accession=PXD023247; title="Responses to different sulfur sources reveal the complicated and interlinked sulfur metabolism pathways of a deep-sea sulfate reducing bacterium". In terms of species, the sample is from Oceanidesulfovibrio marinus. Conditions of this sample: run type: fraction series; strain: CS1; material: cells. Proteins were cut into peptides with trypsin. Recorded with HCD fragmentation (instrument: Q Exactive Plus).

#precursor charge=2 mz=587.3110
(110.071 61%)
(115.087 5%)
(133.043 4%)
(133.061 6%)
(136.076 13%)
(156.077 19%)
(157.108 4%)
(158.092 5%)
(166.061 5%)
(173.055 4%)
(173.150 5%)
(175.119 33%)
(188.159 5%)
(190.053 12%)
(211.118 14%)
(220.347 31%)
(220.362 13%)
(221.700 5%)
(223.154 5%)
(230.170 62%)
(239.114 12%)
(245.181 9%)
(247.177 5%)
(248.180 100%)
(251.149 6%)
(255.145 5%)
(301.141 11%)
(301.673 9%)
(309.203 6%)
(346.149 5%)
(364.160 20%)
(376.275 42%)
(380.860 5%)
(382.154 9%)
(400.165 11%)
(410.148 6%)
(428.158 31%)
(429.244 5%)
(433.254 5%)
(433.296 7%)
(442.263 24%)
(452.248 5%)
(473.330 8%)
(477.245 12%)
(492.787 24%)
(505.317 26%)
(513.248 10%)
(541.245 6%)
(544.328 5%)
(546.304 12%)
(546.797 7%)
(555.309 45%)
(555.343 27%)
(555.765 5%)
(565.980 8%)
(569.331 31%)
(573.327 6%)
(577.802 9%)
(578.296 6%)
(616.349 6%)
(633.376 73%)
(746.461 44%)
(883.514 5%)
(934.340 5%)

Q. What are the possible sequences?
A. [+42.0106]-M[+15.9949]THLQEK[+229.1629]
Posterior probability: 99%

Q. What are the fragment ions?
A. 633.376 y3 | 230.170 intact tag | 110.071 immonium H | 555.309 prec-CH4SO++ | 746.461 y4 | 376.275 y1 | 428.158 b3 | 505.317 y2 | 492.787 y6++ | 442.263 y5++ | 364.160 b3-CH4SO | 190.053 b1 | 477.245 b4-CH4SO | 400.165 a3 | 513.248 a4 | 616.349 y3-NH3 | 410.148 b3-H2O | 541.245 b4 | 883.514 y5 | 433.254 y5-H2O++

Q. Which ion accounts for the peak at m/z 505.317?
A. The ion y2 accounts for m/z 505.317: the last 2 residues (EK), charge 1+.

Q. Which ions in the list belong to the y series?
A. y1, y2, y3, y4, y5 and y6.

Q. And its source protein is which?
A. Methyltransferase domain-containing protein (E8L03_13070, A0ABX6NGP2), residues 1 to 7; it is shared, with other genes numbering 1.